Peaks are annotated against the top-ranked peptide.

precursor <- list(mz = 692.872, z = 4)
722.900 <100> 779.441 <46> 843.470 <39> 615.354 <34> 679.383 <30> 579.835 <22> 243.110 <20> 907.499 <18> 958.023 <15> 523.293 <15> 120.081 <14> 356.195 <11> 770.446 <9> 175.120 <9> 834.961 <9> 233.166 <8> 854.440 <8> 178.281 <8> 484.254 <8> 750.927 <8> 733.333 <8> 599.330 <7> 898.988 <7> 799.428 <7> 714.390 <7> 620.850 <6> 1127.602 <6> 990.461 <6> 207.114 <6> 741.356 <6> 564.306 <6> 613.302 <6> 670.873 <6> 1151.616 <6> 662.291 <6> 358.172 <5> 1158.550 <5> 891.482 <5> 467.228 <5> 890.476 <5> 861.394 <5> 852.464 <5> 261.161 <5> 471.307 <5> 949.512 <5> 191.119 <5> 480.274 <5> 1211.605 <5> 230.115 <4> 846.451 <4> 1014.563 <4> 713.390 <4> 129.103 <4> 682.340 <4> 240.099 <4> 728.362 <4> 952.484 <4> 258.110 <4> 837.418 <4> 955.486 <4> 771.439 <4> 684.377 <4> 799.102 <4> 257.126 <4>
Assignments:
y(1): 175.120
int. TQ: 230.115
int. QE-H2O: 240.099
b(3): 243.110
int. QQ: 257.126
int. QE: 258.110
b(4): 356.195
int. TQQ: 358.172
b(5)-NH3: 467.228
b(5): 484.254
y(10)(2+): 523.293
y(11)(2+): 579.835
b(6): 613.302
y(12)(2+): 615.354
y(13)-NH3(2+): 670.873
y(13)(2+): 679.383
y(6)-NH3: 684.377
y(14)-NH3(2+): 714.390
y(14)(2+): 722.900
b(7): 741.356
y(15)(2+): 779.441
y(16)-NH3(2+): 834.961
b(8)-NH3: 837.418
y(16)(2+): 843.470
b(8): 854.440
y(17)-NH3(2+): 898.988
y(17)(2+): 907.499
y(18)-NH3(2+): 949.512
b(9): 955.486
y(18)(2+): 958.023
y(19)(2+): 1014.563
b(11): 1211.605
Candidate peptides:
1. GGQLQEQLTQQLSQALSSAVAGRLER (almost certain)
Modifications: none | Chemical formula: C115H198N38O41 | Calculated mass: 2767.4577 Da | Share of listed intensity explained: 71% | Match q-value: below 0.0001 | Taxon: Mus musculus | Precursor neutral mass: 2767.459 Da | Stretches of unproven order: G1-Q3, S17-E25
Likely also present: AFEEAEKNAPAIIFIDELDAIAPKR (4+), giving y(4) 471.307, b(9) 990.461, y(10) 1127.602, b(11) 1158.550

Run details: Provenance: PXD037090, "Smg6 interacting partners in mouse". The sample was sourced from Mus musculus. Conditions of this sample: material: chromatoid body from testis; genotype: control (Smg6 floxed, Ngn3-Cre negative); extract: DDX4 immunoprecipitation (chromatoid body isolation). Cleaved with trypsin. Acquisition details: instrument LTQ Orbitrap Elite, fragmentation HCD.